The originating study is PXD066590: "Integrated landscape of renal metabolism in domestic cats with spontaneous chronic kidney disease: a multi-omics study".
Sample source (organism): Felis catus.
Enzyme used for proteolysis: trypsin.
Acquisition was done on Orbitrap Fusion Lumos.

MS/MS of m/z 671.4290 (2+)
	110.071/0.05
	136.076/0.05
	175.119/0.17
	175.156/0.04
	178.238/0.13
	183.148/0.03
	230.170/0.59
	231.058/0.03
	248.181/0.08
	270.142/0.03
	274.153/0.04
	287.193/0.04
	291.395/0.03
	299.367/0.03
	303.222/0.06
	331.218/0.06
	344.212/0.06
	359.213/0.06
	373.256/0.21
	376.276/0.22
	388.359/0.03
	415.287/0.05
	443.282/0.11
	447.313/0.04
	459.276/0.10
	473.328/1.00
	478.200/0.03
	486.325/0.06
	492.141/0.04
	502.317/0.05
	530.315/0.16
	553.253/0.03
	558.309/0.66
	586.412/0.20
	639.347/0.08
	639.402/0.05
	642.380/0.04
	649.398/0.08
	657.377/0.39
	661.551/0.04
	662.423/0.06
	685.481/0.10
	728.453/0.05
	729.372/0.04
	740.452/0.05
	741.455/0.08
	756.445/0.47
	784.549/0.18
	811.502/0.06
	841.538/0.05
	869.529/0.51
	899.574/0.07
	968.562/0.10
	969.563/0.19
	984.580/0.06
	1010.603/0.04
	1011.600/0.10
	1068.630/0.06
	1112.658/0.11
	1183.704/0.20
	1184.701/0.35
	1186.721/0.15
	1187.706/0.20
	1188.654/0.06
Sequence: (+229.16)-GGVDVVLPK(+229.16)
Reliability: firm, 99%
Precursor mass error: +0.1 ppm | Share of listed intensity explained: 58% | Cleavages seen: 8 of 8 | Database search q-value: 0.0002 | From protein: AHNAK nucleoprotein (AHNAK, A0ABI8ARF9) | Protein positions: 511-519 | Measured neutral mass: 1340.843 Da | Stretches of unproven order: none
Peaks accounted for:
	110.071/0.05 (?)
	136.076/0.05 (?)
	175.119/0.17 (?)
	175.156/0.04 (?)
	178.238/0.13 (?)
	183.148/0.03 (?)
	230.170/0.59 (tag ion)
	231.058/0.03 (?)
	248.181/0.08 (?)
	270.142/0.03 (?)
	274.153/0.04 (?)
	287.193/0.04 (b1)
	291.395/0.03 (?)
	299.367/0.03 (?)
	303.222/0.06 (?)
	331.218/0.06 (?)
	344.212/0.06 (b2)
	359.213/0.06 (?)
	373.256/0.21 (?)
	376.276/0.22 (y1)
	388.359/0.03 (?)
	415.287/0.05 (a3)
	443.282/0.11 (b3)
	447.313/0.04 (?)
	459.276/0.10 (?)
	473.328/1.00 (y2)
	478.200/0.03 (?)
	486.325/0.06 (?)
	492.141/0.04 (?)
	502.317/0.05 (?)
	530.315/0.16 (a4)
	553.253/0.03 (?)
	558.309/0.66 (b4)
	586.412/0.20 (y3)
	639.347/0.08 (?)
	639.402/0.05 (?)
	642.380/0.04 (?)
	649.398/0.08 (?)
	657.377/0.39 (b5)
	661.551/0.04 (?)
	662.423/0.06 (p-H2O^2+)
	685.481/0.10 (y4)
	728.453/0.05 (a6)
	729.372/0.04 (?)
	740.452/0.05 (?)
	741.455/0.08 (?)
	756.445/0.47 (b6)
	784.549/0.18 (y5)
	811.502/0.06 (?)
	841.538/0.05 (a7)
	869.529/0.51 (b7)
	899.574/0.07 (y6)
	968.562/0.10 (?)
	969.563/0.19 (?)
	984.580/0.06 (?)
	1010.603/0.04 (?)
	1011.600/0.10 (?)
	1068.630/0.06 (?)
	1112.658/0.11 (?)
	1183.704/0.20 (?)
	1184.701/0.35 (?)
	1186.721/0.15 (?)
	1187.706/0.20 (?)
	1188.654/0.06 (?)